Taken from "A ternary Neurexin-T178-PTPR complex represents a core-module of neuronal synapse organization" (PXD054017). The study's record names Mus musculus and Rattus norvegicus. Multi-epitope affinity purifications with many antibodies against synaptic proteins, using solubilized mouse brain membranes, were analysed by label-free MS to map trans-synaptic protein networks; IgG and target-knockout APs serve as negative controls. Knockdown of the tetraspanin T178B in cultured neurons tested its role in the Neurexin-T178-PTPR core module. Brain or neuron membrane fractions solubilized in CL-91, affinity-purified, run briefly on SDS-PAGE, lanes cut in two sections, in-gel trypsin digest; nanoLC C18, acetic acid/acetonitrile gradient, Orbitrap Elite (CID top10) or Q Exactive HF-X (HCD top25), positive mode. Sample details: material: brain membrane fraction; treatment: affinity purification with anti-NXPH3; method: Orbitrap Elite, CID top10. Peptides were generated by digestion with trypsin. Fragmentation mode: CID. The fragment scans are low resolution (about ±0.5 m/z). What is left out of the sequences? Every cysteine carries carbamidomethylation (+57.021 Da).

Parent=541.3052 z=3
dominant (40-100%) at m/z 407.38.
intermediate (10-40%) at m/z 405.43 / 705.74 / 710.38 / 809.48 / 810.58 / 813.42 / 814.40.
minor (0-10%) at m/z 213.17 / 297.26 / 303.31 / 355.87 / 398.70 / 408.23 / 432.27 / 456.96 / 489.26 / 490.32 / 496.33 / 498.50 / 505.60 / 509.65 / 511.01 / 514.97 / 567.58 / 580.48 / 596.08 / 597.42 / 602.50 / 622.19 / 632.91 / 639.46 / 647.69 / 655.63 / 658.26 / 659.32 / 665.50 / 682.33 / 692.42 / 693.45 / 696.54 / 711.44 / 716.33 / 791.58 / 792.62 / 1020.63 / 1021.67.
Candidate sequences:
* LVAGGAGLAVPGGLGEQR: high, 99%
Modifications: none
Molecular formula: C70H120N22O22
Organism: Mus musculus
Precursor neutral mass: 1620.894 Da
Residues whose order the peaks leave open: L1-V2, A3-L8, E16-R18
Annotation:
ion	m/z
y(3)	432.27
y(4)	489.26
y(6)	659.32
y(7)	716.33
y(8)	813.42
y(8) 2+	407.38
y(9) 2+	456.96
y(16) 2+	705.74
b(2)	213.17
b(8)	639.46
b(9)	710.38
b(9) 2+	355.87
b(10)	809.48
b(10) 2+	405.43
b(13)	1020.63
b(13) 2+	511.01
b(14) 2+	567.58
b(9)-H2O	692.42
b(10)-H2O	791.58
y(4) M+1	490.32
b(9)-H2O M+1	693.45
b(9) M+1	711.44
b(10)-H2O M+1	792.62
b(10) M+1	810.58
y(8) M+1	814.40